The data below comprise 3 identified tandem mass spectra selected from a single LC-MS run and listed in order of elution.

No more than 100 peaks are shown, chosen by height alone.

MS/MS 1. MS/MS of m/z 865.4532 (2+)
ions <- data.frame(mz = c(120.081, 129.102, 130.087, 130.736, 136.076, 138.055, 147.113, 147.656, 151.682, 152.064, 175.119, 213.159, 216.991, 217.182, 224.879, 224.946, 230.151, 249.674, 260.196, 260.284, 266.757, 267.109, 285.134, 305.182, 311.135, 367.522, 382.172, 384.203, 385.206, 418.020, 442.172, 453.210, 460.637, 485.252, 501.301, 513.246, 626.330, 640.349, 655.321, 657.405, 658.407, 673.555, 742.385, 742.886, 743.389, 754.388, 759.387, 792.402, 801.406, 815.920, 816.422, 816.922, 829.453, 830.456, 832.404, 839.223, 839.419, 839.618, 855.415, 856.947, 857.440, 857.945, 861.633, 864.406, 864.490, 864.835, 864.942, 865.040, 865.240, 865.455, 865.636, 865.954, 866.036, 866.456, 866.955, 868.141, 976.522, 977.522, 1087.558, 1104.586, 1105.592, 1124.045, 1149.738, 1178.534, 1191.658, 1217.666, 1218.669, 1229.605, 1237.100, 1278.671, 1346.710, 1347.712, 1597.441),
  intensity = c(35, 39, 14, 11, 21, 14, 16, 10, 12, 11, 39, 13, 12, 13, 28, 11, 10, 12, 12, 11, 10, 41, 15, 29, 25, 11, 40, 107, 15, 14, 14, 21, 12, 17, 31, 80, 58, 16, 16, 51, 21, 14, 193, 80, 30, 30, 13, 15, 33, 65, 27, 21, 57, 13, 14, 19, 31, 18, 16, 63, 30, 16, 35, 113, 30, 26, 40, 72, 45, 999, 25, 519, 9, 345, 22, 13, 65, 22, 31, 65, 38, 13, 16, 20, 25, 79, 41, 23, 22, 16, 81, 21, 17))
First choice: VFHELQFGDRPVGTK
Confidence: almost certain
Other possibilities: n/a
Fragment assignments: precursor++ (865.46) | precursor++ M+1 (865.95) | precursor++ M+2 (866.46) | y13++ (742.39) | b3 (384.20) | y12 (1346.71) | b4 (513.25) | y13++ M+1 (742.89) | y11 (1217.67) | y10 (1104.59) | y14++ (815.92) | y9 (976.52) | precursor-NH3++ (856.95) | b5 (626.33) | y8 (829.45) | y6 (657.41) | internal HE (267.11) | y11 M+1 (1218.67) | y1-H2O (129.10) | y10 M+1 (1105.59) | F immonium (120.08) | y10-NH3 (1087.56) | y5 (501.30) | y13++ M+2 (743.39) | b6 (754.39) | y3 (305.18) | y14++ M+1 (816.42) | b10 (1229.61) | y9 M+1 (977.52) | precursor++ M+3 (866.96) | y6 M+1 (658.41) | y12 M+1 (1347.71) | y14++ M+2 (816.92) | a4 (485.25) | y1 (147.11) | b11-NH3++ (655.32) | b3 M+1 (385.21) | internal FH (285.13) | b14++ (792.40) | y1-NH3 (130.09) | y8 M+1 (830.46) | y2-H2O (230.15)

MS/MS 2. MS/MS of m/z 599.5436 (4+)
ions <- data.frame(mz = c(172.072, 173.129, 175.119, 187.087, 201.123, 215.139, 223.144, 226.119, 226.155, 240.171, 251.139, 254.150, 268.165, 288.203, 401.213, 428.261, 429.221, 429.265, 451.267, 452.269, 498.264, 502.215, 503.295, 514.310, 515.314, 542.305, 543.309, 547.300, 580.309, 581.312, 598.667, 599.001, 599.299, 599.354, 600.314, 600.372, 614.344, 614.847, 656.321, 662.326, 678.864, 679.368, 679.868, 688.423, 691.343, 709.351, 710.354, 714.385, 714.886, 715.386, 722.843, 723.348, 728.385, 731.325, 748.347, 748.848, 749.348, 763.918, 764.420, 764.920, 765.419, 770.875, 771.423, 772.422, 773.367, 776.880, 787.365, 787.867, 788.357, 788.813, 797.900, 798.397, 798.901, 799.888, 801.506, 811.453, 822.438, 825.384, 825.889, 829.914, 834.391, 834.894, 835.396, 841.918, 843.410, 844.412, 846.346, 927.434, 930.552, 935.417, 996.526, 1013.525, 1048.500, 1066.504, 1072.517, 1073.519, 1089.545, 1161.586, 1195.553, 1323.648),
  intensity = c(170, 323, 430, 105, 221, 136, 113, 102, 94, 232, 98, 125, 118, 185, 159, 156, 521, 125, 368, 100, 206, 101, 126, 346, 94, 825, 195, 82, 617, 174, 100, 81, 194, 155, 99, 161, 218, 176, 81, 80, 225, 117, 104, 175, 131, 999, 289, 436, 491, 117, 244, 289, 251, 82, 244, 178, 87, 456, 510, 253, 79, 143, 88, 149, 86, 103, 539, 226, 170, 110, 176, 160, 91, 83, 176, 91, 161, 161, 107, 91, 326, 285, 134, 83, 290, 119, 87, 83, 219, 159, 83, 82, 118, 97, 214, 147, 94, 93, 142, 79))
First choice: RGTNLWDTQKEDEIEEYLR
Confidence: almost certain
Other possibilities: n/a
Fragment assignments: y5 (709.35) | b5 (542.31) | y4 (580.31) | b13++ (787.37) | b4 (429.22) | y1 (175.12) | y3 (451.27) | a5 (514.31) | y13++ (834.39) | b7 (843.41) | b12++ M+1 (723.35) | y5 M+1 (710.35) | y13++ M+1 (834.89) | b6 (728.39) | b12++ (722.84) | b13++ M+1 (787.87) | b9 (1072.52) | b5 M+1 (543.31) | y2 (288.20) | y4 M+1 (581.31) | y13-H2O++ (825.38) | y6 (822.44) | b9 M+1 (1073.52) | y9 (1195.55) | y13++ M+2 (835.40) | y5-H2O (691.34) | b7 M+1 (844.41) | y8-H2O (1048.50) | y13-H2O++ M+1 (825.89) | y12++ (776.88) | internal KEDE (502.22) | y3 M+1 (452.27) | y8 (1066.50) | a5 M+1 (515.31) | y14++ (927.43) | y15+++ (656.32) | y10++ (662.33) | y10 (1323.65)

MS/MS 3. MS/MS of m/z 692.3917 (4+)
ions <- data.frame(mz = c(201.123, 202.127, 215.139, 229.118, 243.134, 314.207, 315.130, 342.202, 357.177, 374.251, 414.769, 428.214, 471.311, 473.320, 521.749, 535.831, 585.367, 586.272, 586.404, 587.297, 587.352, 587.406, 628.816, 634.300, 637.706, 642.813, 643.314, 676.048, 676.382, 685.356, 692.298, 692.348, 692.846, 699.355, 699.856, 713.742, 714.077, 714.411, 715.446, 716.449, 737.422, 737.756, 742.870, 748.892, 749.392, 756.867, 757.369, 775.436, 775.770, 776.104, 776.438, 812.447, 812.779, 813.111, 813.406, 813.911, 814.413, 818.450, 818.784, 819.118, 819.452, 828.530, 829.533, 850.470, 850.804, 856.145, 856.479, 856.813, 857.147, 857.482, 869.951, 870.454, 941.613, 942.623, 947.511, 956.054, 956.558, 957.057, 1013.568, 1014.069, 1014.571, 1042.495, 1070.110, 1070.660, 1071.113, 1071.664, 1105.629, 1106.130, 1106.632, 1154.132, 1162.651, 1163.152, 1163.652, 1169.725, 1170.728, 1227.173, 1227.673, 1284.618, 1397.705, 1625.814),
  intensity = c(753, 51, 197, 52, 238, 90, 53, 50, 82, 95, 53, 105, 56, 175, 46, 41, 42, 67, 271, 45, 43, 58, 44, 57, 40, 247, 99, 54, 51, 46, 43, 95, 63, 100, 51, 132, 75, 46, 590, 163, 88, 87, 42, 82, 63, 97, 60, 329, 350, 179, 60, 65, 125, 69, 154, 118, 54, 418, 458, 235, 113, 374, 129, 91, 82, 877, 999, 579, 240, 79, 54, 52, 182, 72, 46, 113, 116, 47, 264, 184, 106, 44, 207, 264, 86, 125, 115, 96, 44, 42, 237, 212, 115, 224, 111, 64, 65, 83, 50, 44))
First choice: TVIENALDTERNQIVELIEIVARK
Confidence: almost certain
Other possibilities: n/a
Fragment assignments: y22+++ M+1 (856.48) | y22+++ (856.15) | b2 (201.12) | y6 (715.45) | y22+++ M+2 (856.81) | y21+++ M+1 (818.78) | y21+++ (818.45) | y7 (828.53) | y20+++ M+1 (775.77) | y20+++ (775.44) | y5 (586.40) | y17++ (1013.57) | y9 (1070.66) | y22+++ M+3 (857.15) | internal IE (243.13) | y20++ (1162.65) | y21+++ M+2 (819.12) | y10 (1169.73) | y20++ M+1 (1163.15) | y18++ (1070.11) | internal IE-CO (215.14) | y17++ M+1 (1014.07) | y8 (941.61) | y20+++ M+2 (776.10) | y4 (473.32) | y6 M+1 (716.45) | y18+++ (713.74) | y7 M+1 (829.53) | y9 M+1 (1071.66) | y16++ M+1 (956.56) | y19++ (1105.63) | y20++ M+2 (1163.65) | y16++ (956.05) | y21+++ M+3 (819.45) | y10 M+1 (1170.73) | y17++ M+2 (1014.57) | internal IENA (428.21) | y19++ M+1 (1106.13) | y3 (374.25) | b3 (314.21) | y19+++ (737.42) | y19+++ M+1 (737.76) | internal IEN (357.18) | y18+++ M+1 (714.08) | y8 M+1 (942.62) | y21++ M+1 (1227.67) | y21++ (1227.17) | y20+++ M+3 (776.44) | y5 M+1 (587.41) | y8++ (471.31) | y17+++ (676.05) | internal ENA (315.13) | y7++ (414.77) | internal LD (229.12) | y17+++ M+1 (676.38) | b2 M+1 (202.13) | internal VIE (342.20) | y16++ M+2 (957.06) | y18+++ M+2 (714.41) | y19++ M+2 (1106.63) | b13++ (742.87) | y10++ (585.37) | y20-NH3++ (1154.13) | y9++ (535.83) | y16+++ (637.71)

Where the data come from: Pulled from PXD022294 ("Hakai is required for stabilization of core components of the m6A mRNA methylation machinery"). Material from Drosophila melanogaster was analysed. Experimental condition: strain: S2R+; material: cells; genotype: control knockdown (lacZ dsRNA). Proteins were proteolysed with trypsin. MS/MS on Q Exactive Plus, fragmentation by HCD.